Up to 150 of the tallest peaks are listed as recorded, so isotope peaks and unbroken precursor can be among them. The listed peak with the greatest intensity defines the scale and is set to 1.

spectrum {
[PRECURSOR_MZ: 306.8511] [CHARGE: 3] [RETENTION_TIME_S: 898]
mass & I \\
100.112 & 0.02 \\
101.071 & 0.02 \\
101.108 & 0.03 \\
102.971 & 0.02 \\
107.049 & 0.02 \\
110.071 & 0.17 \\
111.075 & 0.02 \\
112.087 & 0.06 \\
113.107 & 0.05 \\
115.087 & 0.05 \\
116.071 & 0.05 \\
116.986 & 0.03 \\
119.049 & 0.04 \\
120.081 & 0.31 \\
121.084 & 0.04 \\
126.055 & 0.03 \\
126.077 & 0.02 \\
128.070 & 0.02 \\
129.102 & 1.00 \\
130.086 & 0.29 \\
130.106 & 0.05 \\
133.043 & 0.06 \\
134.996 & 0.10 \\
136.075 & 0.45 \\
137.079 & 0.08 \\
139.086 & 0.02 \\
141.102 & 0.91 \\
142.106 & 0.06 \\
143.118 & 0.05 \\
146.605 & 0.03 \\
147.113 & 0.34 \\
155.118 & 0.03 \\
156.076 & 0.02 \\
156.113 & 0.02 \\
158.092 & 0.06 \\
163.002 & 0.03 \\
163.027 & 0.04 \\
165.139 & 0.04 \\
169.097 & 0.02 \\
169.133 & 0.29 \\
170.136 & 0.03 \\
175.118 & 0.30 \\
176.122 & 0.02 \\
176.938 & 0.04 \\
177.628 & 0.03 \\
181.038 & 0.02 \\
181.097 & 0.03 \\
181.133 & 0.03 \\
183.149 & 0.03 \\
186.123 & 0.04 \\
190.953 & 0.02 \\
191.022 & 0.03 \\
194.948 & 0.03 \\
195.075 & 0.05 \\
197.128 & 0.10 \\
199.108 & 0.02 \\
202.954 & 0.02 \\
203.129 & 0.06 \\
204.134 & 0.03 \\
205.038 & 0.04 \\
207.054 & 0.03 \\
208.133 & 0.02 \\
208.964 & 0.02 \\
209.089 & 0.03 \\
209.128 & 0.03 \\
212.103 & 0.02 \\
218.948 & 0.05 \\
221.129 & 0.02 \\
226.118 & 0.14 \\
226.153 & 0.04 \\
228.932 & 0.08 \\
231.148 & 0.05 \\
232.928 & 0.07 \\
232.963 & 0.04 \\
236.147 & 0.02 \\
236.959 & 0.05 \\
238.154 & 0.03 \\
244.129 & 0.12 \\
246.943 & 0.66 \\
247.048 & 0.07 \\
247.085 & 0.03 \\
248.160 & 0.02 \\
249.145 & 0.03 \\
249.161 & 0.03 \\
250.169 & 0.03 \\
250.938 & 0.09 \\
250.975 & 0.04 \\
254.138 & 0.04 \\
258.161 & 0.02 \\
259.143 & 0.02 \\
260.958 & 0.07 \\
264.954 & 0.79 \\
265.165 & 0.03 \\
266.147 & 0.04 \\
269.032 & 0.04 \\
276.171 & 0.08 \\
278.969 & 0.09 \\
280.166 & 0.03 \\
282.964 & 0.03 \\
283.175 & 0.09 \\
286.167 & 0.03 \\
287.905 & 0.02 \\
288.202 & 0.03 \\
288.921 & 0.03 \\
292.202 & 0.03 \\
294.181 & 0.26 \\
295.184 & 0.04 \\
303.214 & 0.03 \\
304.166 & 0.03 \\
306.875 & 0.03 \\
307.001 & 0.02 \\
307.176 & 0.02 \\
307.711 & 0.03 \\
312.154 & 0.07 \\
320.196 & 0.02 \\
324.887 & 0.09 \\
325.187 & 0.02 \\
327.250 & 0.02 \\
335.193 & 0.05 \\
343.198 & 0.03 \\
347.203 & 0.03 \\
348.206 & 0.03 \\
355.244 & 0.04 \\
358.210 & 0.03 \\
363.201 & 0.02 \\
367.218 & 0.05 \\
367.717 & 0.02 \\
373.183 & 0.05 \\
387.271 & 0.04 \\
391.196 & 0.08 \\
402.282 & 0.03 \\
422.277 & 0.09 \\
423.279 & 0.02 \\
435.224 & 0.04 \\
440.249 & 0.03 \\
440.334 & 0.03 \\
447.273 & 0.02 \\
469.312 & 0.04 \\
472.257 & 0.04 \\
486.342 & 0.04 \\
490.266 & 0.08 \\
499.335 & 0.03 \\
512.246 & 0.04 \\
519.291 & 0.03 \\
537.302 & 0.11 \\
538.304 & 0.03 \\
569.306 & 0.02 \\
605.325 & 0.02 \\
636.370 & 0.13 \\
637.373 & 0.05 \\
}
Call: K(+57.02)PVDKFK - tentative or (+57.02)-KPVDKFK - doubtful
Localization is not certain.
Source protein: Lactotransferrin (LTF, P02788)
Position in protein: 256-262
Precursor neutral mass: 917.531 Da
Identified fragments (top candidate): 101.11 imm(K), 120.08 imm(F), 121.08 imm(F) isotope, 129.10 y1-H2O, 130.09 y1-NH3, 130.11 y1-H2O isotope, 147.11 y1, 203.13 y3-NH3++, 265.17 b2-H2O, 266.15 b2-NH3, 276.17 y2-H2O, 283.18 b2, 294.18 y2, 295.18 y2 isotope, 358.21 y6-H2O++, 367.22 y6++, 367.72 y6++ isotope, 422.28 y3, 423.28 y3 isotope, 519.29 y4-H2O, 537.30 y4, 538.30 y4 isotope, 636.37 y5, 637.37 y5 isotope

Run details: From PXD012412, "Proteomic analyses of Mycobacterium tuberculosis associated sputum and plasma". Species listed for the study: Mycobacterium tuberculosis and Homo sapiens. Sample details: extract: FASP tryptic digest. The protein sample was treated with trypsin for digestion. Spectra from Q Exactive, fragmentation method HCD.